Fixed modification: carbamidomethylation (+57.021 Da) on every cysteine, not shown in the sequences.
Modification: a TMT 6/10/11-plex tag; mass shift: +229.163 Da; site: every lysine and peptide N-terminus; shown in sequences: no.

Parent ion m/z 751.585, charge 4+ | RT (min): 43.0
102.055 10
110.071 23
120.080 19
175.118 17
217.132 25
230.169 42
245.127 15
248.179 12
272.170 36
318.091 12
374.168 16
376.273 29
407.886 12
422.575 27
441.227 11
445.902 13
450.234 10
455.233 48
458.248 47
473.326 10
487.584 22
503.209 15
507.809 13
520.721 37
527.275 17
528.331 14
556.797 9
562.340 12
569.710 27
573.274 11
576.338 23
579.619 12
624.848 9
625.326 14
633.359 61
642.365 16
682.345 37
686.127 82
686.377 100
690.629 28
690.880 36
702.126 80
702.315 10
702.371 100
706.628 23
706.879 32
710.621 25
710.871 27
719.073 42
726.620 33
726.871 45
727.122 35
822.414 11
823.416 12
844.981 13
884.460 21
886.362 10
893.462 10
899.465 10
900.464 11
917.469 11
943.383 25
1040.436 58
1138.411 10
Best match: KMS[+79.9663]LNHNPFEEPGS[+79.9663]DEDWPR (high)
Elemental formula: C119[13C]8H191N31[15N]2O45P2S; Theoretical neutral mass: 3002.3077 Da; Cleavages seen: 11 of 19; Measured neutral mass: 3002.311 Da
Peak labels:
- 102.055: Imm-E
- 110.071: Imm-H
- 120.080: Imm-F
- 175.118: y1
- 230.169: cleaved tag
- 272.170: y2
- 374.168: internal PFE
- 455.233: b7^3
- 458.248: y3
- 487.584: b8^3
- 503.209: internal PFEE
- 507.809: b5-H3PO4^2
- 520.721: y9-H3PO4^2
- 556.797: b5^2
- 569.710: y9^2
- 573.274: y4
- 576.338: b6-H3PO4^2
- 579.619: b10^3
- 625.326: b6^2
- 633.359: b7-H3PO4^2
- 682.345: b7^2
- 702.315: y5
- 884.460: b11-H3PO4^2
- 886.362: y7-H3PO4
- 943.383: y8-H3PO4
- 1040.436: y9-H3PO4
- 1138.411: y9

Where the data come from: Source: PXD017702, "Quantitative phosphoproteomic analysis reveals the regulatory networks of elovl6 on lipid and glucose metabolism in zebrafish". Organism of origin: Danio rerio. enzyme=trypsin. Fragmentation by HCD; spectra measured on Q Exactive Plus.